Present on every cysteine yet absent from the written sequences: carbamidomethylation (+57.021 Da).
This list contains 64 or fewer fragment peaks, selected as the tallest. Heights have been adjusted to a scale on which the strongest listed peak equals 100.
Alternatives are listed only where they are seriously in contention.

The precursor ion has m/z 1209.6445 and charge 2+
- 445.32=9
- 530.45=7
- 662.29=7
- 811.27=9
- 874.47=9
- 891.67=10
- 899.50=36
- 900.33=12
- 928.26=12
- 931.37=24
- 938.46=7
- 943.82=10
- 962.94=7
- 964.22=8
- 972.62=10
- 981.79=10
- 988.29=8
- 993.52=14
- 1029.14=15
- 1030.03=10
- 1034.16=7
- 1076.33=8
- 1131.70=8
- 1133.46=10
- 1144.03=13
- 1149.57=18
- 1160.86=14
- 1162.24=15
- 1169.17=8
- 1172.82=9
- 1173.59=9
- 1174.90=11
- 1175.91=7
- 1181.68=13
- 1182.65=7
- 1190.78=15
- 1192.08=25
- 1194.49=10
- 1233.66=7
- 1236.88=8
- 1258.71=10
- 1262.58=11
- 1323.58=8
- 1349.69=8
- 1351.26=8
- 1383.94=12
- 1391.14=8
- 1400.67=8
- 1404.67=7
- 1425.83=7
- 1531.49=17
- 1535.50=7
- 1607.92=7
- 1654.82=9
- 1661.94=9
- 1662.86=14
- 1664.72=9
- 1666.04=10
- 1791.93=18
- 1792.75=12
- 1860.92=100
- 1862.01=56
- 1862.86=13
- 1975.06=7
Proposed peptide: APYLIPVGGSNSLGVWGYLEAVR
Probability correct: 90%
Mods: none
Formula: C113H172N28O31
Precursor error: +0.0 ppm
Share of listed intensity explained: 32%
Cleavages seen: 8 of 22
Source protein: D-cysteine desulfhydrase (KP509_01G039500, A0A8T2VFW4)
Location: 201-223
Protein's organism: Ceratopteris richardii
Observed mass: 2417.274 Da
Residues whose order the peaks leave open: A1-L4, P6-V7, G9-N11, G14-V15, W16-R23
Explained peaks: 993.52 y8, 1149.57 y10, 1262.58 y11, 1349.69 y12, 1607.92 y15, 1664.72 y16, 1860.92 y18, 445.32 b4, 811.27 b8, 1425.83 b15, 1131.70 y10-H2O, 938.46 b10-NH3, 530.45 a5, 1862.01 y18 isotope

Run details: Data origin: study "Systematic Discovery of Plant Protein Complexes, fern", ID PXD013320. The sample is from Ceratopteris richardii. Recorded for this sample: run type: fraction series; material: frond extract; extract: native extract, size exclusion chromatography. Proteolysis was carried out with trypsin. Acquired on Orbitrap Fusion. MS2 resolution: low (0.5 m/z tolerance).